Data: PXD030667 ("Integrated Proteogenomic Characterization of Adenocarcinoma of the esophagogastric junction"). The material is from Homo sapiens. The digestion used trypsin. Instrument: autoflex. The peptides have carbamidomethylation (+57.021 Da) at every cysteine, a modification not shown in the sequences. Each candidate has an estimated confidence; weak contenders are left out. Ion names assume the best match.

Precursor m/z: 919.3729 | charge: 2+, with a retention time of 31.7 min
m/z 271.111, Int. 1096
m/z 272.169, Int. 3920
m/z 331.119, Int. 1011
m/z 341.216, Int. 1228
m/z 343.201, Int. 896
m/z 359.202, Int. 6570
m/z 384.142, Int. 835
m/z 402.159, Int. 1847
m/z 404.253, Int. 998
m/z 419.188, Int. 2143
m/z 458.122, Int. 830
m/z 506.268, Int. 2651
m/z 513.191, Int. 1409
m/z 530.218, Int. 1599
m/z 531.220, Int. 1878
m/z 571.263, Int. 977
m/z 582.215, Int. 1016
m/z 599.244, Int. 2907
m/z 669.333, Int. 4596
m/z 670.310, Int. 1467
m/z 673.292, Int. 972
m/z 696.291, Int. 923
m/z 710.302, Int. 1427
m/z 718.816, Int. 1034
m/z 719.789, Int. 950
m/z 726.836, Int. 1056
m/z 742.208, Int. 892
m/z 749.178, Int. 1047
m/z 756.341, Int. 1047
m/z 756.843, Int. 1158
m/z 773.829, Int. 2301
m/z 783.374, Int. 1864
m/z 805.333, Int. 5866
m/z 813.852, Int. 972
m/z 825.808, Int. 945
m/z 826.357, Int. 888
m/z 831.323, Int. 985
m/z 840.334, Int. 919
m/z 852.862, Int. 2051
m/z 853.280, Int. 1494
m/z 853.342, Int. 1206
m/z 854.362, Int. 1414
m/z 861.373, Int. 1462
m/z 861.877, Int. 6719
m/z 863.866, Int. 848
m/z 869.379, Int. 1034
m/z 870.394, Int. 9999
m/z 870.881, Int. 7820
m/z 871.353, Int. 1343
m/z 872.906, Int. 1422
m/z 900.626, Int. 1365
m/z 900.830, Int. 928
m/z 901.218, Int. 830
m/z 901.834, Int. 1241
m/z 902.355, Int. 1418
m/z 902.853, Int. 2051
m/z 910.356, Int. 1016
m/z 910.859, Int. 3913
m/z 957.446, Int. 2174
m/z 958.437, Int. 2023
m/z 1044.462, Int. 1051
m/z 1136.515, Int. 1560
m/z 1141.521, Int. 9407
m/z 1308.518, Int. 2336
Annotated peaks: [(272.169, "y2 +PR"), (359.202, "y3 +S"), (506.268, "y4 +F"), (669.333, "y5 +Y"), (783.374, "y6 +N"), (957.446, "y8 +SS"), (1044.462, "y9 +S"), (1141.521, "y10 +P"), (571.263, "y10 2+"), (1308.518, "y11 +S[+79.9663]"), (840.334, "y14 2+ +ENQ"), (402.159, "b4"), (530.218, "b5 +Q"), (831.323, "y14-H2O 2+"), (513.191, "b5-NH3"), (599.244, "b6-H3PO4"), (696.291, "b7-H3PO4"), (910.356, "p-H2O 2+"), (910.859, "p-NH3 2+")]
Call: ASENQS[+79.9663]PSSSNYFSPR
Estimated confidence: 99%
Modifications: phosphorylation on S6
Share of listed intensity explained: 38%
Backbone bonds with an ion: 11 of 15
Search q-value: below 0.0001
Measured neutral mass: 1836.731 Da
Order taken from the database: A1-S2, E3-N4, P15-R16